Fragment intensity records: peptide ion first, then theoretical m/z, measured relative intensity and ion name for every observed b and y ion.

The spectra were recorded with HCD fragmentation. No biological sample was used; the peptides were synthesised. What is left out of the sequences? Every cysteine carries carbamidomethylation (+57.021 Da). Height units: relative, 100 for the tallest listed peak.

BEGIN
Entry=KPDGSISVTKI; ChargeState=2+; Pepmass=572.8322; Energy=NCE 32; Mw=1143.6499
# mass/charge	Int. %	annotation
132.102	9.4	y1
226.155	28.3	b2
260.197	60.4	y2
341.182	20.8	b3
361.245	26.4	y3
392.714	3.8	b8 2+
443.237	5.7	b9 2+
508.785	22.6	y10 2+
547.345	11.3	y5
598.320	13.2	b6
685.352	18.9	b7
784.420	71.7	b8
804.483	20.8	y8
885.468	100.0	b9
919.509	30.2	y9
1013.563	9.4	b10
1016.562	47.2	y10
END

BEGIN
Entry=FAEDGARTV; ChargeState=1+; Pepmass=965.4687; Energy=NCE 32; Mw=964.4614
# mass/charge	Int. %	annotation
219.113	4.0	b2
219.134	1.0	y2
348.155	2.0	b3
375.235	2.0	y3
446.272	1.0	y4
463.182	3.0	b4
503.294	100.0	y5
520.204	1.0	b5
591.241	3.0	b6
618.321	15.0	y6
747.342	13.0	b7
818.400	1.0	y8
848.390	4.0	b8
END

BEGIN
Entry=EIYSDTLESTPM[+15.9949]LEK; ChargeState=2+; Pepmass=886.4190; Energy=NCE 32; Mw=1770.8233
# mass/charge	Int. %	annotation
147.113	9.0	y1
243.134	69.0	b2
276.155	7.0	y2
389.239	13.0	y3
406.197	9.0	b3
493.229	4.0	b4
536.275	5.0	y4
608.256	4.0	b5
633.328	100.0	y5
709.304	11.0	b6
734.375	22.0	y6
765.356	2.0	y13 2+
821.407	52.0	y7
950.450	56.0	y8
1063.534	28.0	y9
1164.582	20.0	y10
1279.609	17.0	y11
1366.641	20.0	y12
1529.704	11.0	y13
END

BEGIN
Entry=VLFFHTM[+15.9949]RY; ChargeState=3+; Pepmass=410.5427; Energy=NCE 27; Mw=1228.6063
# mass/charge	Int. %	annotation
182.081	2.0	y1
213.160	17.0	b2
338.182	3.0	y2
362.166	70.0	y5 2+
435.700	45.0	y6 2+
485.218	8.0	y3
509.234	100.0	y7 2+
524.773	3.0	b8 2+
565.776	79.0	y8 2+
586.265	39.0	y4
723.324	49.0	y5
870.393	21.0	y6
END

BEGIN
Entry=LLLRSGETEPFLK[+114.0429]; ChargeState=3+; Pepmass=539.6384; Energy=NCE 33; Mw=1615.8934
# mass/charge	Int. %	annotation
227.175	23.0	b2
261.156	90.0	y1
309.684	11.0	y4 2+
374.240	57.0	y2
435.756	4.0	b8 2+
496.361	4.0	b4
521.308	12.0	y3
618.361	72.0	y4
695.870	11.0	y11 2+
752.412	10.0	y12 2+
769.457	31.0	b7
870.504	30.0	b8
999.547	100.0	b9
1243.668	13.0	b11
END

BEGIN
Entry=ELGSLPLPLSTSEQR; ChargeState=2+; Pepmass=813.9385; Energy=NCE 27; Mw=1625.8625
# mass/charge	Int. %	annotation
243.134	5.0	b2
300.155	2.0	b3
303.178	2.0	y2
387.187	12.0	b4
459.238	9.0	y8 2+
500.271	11.0	b5
519.252	2.0	y4
564.306	13.0	y10 2+
597.324	2.0	b6
620.300	3.0	y5
620.848	6.0	y11 2+
707.332	5.0	y6
710.408	3.0	b7
820.416	1.0	y7
917.469	44.0	y8
1030.553	4.0	y9
1127.605	100.0	y10
1240.690	5.0	y11
1327.722	1.0	y12
1384.743	3.0	y13
END

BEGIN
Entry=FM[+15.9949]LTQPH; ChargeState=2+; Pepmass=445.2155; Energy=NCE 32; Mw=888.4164
# mass/charge	Int. %	annotation
156.077	25.0	y1
253.130	100.0	y2
295.111	21.0	b2
371.681	2.0	y6 2+
381.188	4.0	y3
408.195	2.0	b3
482.236	14.0	y4
509.243	2.0	b4
595.320	25.0	y5
742.355	7.0	y6
END

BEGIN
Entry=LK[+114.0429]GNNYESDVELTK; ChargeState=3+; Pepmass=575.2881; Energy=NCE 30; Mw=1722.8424
# mass/charge	Int. %	annotation
147.113	8.0	y1
248.160	15.0	y2
321.172	4.0	b5 2+
356.229	8.0	b2
361.245	13.0	y3
396.211	3.0	y7 2+
490.287	16.0	y4
527.294	9.0	b4
589.356	20.0	y5
641.337	78.0	b5
704.383	20.0	y6
791.415	100.0	y7
804.400	21.0	b6
920.457	61.0	y8
1083.520	4.0	y9
END

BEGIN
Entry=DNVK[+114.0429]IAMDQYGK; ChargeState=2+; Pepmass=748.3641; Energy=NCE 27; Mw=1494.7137
# mass/charge	Int. %	annotation
147.113	3.0	y1
204.134	15.0	y2
230.077	49.0	b2
329.146	17.0	b3
367.198	13.0	y3
495.256	10.0	y4
571.283	19.0	b4
584.295	26.0	y9 2+
610.283	18.0	y5
633.829	32.0	y10 2+
684.367	13.0	b5
690.851	6.0	y11 2+
741.324	30.0	y6
755.405	6.0	b6
812.361	100.0	y7
886.445	4.0	b7
925.445	95.0	y8
1001.472	2.0	b8
1129.531	2.0	b9
1167.583	44.0	y9
1266.651	4.0	y10
1292.594	3.0	b10
1349.615	1.0	b11
END

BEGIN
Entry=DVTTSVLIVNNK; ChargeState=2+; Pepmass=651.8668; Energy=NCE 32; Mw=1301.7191
# mass/charge	Int. %	annotation
147.113	7.3	y1
215.103	87.3	b2
261.156	29.1	y2
316.150	30.9	b3
375.199	85.4	y3
417.198	3.6	b4
474.267	100.0	y4
504.230	3.6	b5
587.351	67.3	y5
603.298	5.5	b6
700.435	89.1	y6
716.383	5.5	b7
799.504	32.7	y7
886.536	54.5	y8
987.583	30.9	y9
1088.631	30.9	y10
END

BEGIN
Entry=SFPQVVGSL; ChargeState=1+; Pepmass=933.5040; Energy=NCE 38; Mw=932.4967
# mass/charge	Int. %	annotation
132.102	24.7	y1
219.134	36.5	y2
235.108	82.8	b2
276.155	38.7	y3
332.160	35.5	b3
375.224	17.2	y4
460.219	100.0	b4
474.292	19.4	y5
559.287	45.2	b5
699.404	35.5	y7
END

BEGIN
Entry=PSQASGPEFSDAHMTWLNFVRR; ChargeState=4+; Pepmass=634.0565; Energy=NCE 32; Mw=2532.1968
# mass/charge	Int. %	annotation
175.119	32.0	y1
185.092	26.0	b2
313.151	23.0	b3
384.188	14.0	b4
453.908	10.0	y10 3+
471.220	8.0	b5
528.241	17.0	b6
544.940	12.0	y13 3+
546.309	17.0	y8 2+
593.963	12.0	y14 3+
611.829	39.0	y9 2+
669.328	43.0	y16 3+
680.359	26.0	y10 2+
688.335	34.0	y17 3+
715.877	64.0	y11 2+
754.337	18.0	b8
773.391	48.0	y12 2+
816.907	100.0	y13 2+
890.441	100.0	y14 2+
954.962	42.0	y15 2+
1003.489	41.0	y16 2+
1031.999	43.0	y17 2+
1075.516	33.0	y18 2+
1111.034	22.0	y19 2+
END

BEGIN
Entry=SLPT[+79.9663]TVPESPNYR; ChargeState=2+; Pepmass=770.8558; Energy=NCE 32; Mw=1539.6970
# mass/charge	Int. %	annotation
175.119	5.0	y1
201.123	4.0	b2
338.182	2.0	y2
431.706	14.0	y7 2+
479.190	4.0	b4
549.278	2.0	y4
636.310	11.0	y5
670.798	6.0	y11 2+
765.353	3.0	y6
862.405	100.0	y7
961.474	10.0	y8
1062.521	7.0	y9
END

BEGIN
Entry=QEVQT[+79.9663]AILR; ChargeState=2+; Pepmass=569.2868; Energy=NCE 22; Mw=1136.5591
# mass/charge	Int. %	annotation
175.119	74.0	y1
258.108	52.0	b2
288.203	100.0	y2
357.177	31.0	b3
391.202	63.0	y6 2+
401.287	61.0	y3
440.736	76.0	y7 2+
472.324	52.0	y4
653.338	71.0	y5
781.397	40.0	y6
850.371	7.0	b7
880.465	85.0	y7
END